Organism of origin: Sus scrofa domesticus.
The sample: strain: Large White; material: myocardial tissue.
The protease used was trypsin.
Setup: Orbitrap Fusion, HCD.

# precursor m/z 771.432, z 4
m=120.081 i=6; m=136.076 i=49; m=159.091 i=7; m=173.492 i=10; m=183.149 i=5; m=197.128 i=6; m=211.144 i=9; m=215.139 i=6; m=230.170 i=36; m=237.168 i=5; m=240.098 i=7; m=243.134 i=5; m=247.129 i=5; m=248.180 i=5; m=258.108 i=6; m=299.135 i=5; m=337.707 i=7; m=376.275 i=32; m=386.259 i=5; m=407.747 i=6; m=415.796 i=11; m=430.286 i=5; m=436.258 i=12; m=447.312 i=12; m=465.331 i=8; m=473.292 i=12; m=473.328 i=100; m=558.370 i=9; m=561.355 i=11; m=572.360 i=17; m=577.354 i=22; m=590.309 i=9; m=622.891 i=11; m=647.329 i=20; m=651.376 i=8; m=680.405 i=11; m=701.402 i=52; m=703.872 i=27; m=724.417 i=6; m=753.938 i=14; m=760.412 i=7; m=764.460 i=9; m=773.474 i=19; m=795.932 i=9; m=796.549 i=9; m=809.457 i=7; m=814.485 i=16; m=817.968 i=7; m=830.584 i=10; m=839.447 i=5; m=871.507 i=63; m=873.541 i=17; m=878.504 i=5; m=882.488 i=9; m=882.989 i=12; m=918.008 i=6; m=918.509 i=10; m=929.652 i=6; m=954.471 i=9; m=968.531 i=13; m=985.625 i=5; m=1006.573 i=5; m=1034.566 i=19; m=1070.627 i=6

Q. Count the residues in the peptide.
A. Number of residues: 21.

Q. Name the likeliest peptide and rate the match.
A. [TMT6plex]-ATAVELGYLTAEQFDEWVK[TMT6plex]PK[TMT6plex], probability 0.99

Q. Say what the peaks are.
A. 120.081 = imm F, 136.076 = imm Y, 159.091 = imm W, 197.128 = LT-H2O internal, 215.139 = LT internal, 230.170 = whole tag, 237.168 = y2++, 240.098 = EQ-H2O internal, 243.134 = EL internal, 258.108 = EQ internal, 376.275 = y1, 415.796 = y3++, 465.331 = y4++, 473.292 = b3, 473.328 = y2, 558.370 = y5++, 572.360 = b4, 622.891 = y6++, 680.405 = y7++, 701.402 = b5, 753.938 = y8++, 809.457 = y9-NH3++, 814.485 = b6, 817.968 = y9++, 830.584 = y3, 871.507 = b7, 882.488 = y10++, 882.989 = y10++ M+1, 918.008 = y11++, 918.509 = y11++ M+1, 929.652 = y4, 968.531 = y12++, 1006.573 = a8, 1034.566 = b8
Likely co-fragmented peptide: [TMT6plex]-SLFPVVLEQLDDYNAK[TMT6plex] (3+), giving 430.286 = b2, 447.312 = y2, 561.355 = y3, 577.354 = b3, 724.417 = y4, 773.474 = b5, 839.447 = y5, 954.471 = y6, 985.625 = b7